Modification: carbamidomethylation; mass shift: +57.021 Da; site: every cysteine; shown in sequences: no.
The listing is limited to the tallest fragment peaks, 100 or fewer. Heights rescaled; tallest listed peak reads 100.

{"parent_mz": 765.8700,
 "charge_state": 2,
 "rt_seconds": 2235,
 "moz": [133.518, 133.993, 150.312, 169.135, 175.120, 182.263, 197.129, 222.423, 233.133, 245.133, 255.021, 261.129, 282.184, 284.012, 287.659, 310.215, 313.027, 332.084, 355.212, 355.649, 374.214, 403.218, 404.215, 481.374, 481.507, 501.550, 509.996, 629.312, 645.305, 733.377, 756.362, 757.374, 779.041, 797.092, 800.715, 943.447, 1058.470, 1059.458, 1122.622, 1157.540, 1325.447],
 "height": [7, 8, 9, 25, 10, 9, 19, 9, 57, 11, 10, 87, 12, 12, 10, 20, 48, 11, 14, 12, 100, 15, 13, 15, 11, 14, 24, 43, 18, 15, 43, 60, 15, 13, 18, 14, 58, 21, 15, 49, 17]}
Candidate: M[Oxidation]LLVDADQPEPMR
Estimated confidence: confident
Other possibilities: none in contention
Explained intensity: 58%; Bond coverage: 8 of 12; Measured neutral mass: 1529.725 Da
Marked peaks: 374.214 (b(3)), 261.129 (b(2)), 757.374 (y(6)), 1058.470 (y(9)), 233.133 (a(2)), 1157.540 (y(10)), 629.312 (y(5)), 756.362 (b(7)-H2O), 310.215 (b(3)-CH4SO), 197.129 (b(2)-CH4SO), 403.218 (y(3)), 943.447 (y(8)), 175.120 (y(1))

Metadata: Material from Homo sapiens was analysed. Fragmentation was carried out by HCD.